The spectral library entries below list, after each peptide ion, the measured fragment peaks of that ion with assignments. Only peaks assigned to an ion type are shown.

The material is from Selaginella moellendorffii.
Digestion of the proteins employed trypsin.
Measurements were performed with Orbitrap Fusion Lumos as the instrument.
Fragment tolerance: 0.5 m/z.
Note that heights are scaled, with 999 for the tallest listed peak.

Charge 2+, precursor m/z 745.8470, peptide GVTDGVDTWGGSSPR
359.28 166 y3
503.46 196 y5
511.37 138 b6-H2O
529.42 283 b6
560.40 502 y6
644.47 109 b7
668.06 737 y13^2
728.58 297 y7-H2O
729.47 134 y7-H2O 13C
737.16 862 precursor-H2O^2
847.58 261 y8
848.60 150 y8 13C
913.65 253 b9-H2O
914.58 98 b9-H2O 13C
931.69 254 b9
962.61 999 y9
963.64 382 y9 13C
988.71 142 b10
1061.73 161 y10
1114.81 96 b12-H2O
1118.78 193 y11
1119.79 105 y11 13C
1132.75 192 b12
1219.87 119 b13
1233.80 120 y12
Reliability: 99%

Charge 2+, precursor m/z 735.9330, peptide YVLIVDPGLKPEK
263.13 79 b2
376.26 108 b3
489.35 151 b4
588.62 77 b5
605.07 334 y11^2
654.78 122 y12^2
703.68 326 b6
704.70 119 b6 13C
768.65 999 y7
769.65 265 y7 13C
883.67 289 y8
884.68 83 y8 13C
970.80 76 b9
982.79 353 y9
983.74 128 y9 13C
1095.86 122 y10
1208.99 97 y11
Reliability: 99%

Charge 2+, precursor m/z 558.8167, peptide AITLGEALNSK
348.27 199 y3
381.34 209 b4-H2O
461.29 145 y4
532.51 130 y5
549.89 999 precursor-H2O^2
656.58 157 b7
661.42 177 y6
718.57 908 y7
719.52 336 y7 13C
769.58 238 b8
831.65 246 y8
932.68 593 y9
933.68 252 y9 13C
Reliability: 99%

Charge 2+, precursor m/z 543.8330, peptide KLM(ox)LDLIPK
244.20 332 y2
470.45 114 y4
535.15 616 precursor-H2O^2
617.52 177 b5
843.72 999 b7
844.71 366 b7 13C
958.79 192 y8
Reliability: 98%

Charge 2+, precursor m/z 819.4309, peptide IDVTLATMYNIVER
542.52 194 b5
595.61 179 b6-H2O
630.54 352 y5
793.64 943 y6
794.57 228 y6 13C
810.59 296 precursor-H2O^2
924.72 498 y7
925.74 206 y7 13C
1025.76 999 y8
1026.81 285 y8 13C
1078.87 205 y9-H2O
1096.84 807 y9
1097.79 286 y9 13C
1209.96 252 y10
1235.95 193 b11
1393.03 214 y12-NH3
1394.16 196 y12-NH3 13C
Reliability: 99%